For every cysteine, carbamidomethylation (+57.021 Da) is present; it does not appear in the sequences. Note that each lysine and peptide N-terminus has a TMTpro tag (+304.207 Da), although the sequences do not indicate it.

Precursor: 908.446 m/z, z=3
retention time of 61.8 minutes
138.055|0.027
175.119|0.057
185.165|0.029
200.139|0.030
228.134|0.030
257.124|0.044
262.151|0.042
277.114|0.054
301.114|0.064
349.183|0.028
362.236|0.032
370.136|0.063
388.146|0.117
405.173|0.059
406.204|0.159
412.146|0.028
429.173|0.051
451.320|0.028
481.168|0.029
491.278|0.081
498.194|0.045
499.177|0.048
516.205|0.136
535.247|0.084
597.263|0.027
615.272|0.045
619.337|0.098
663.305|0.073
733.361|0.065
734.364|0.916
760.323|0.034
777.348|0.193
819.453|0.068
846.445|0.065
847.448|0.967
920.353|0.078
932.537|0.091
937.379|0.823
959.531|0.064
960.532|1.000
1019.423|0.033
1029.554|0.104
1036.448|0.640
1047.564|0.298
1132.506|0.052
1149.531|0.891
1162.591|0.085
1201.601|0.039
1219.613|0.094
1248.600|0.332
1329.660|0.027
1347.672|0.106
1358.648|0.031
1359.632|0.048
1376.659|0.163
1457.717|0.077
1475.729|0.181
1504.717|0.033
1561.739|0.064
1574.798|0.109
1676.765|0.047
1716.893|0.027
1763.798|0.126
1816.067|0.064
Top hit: GEQDLISN(deam)GQQVLVCNQEGSSR - very strong
PTMs: deamidation on N8 | Elemental formula: C104[13C]7H184N32[15N]2O43S | Intensity explained: 91% | Bonds covered: 21 of 21 | Precursor neutral mass: 2722.316 Da | Order not fixed by the main ion series: none
Peak labels: y1 (175.119) | internal QV-CO (200.139) | internal QV (228.134) | internal QQ (257.124) | y2 (262.151) | internal N(deam)GQ (301.114) | y3 (349.183) | b1 (362.236) | internal SN(deam)GQ (388.146) | y4 (406.204) | internal N(deam)GQQ (429.173) | b2 (491.278) | y5 (535.247) | b3 (619.337) | y6 (663.305) | b4 (734.364) | y7-NH3 (760.323) | y7 (777.348) | a5 (819.453) | b5 (847.448) | y8-NH3 (920.353) | a6 (932.537) | y8 (937.379) | b6 (960.532) | y9-NH3 (1019.423) | b7-H2O (1029.554) | y9 (1036.448) | b7 (1047.564) | y10-NH3 (1132.506) | y10 (1149.531) | b8 (1162.591) | b9-H2O (1201.601) | b9 (1219.613) | y11 (1248.600) | b10-H2O (1329.660) | b10 (1347.672) | y12-H2O (1358.648) | y12-NH3 (1359.632) | y12 (1376.659) | b11-H2O (1457.717) | b11 (1475.729) | y13 (1504.717) | y14 (1561.739) | b12 (1574.798) | y15 (1676.765) | y16 (1763.798)

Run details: The sample material stems from Rattus norvegicus. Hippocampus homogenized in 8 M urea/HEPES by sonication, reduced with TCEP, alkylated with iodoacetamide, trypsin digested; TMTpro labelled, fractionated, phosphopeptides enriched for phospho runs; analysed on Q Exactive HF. The peptides come from proteins digested with trypsin. The measurements were made on Q Exactive HF.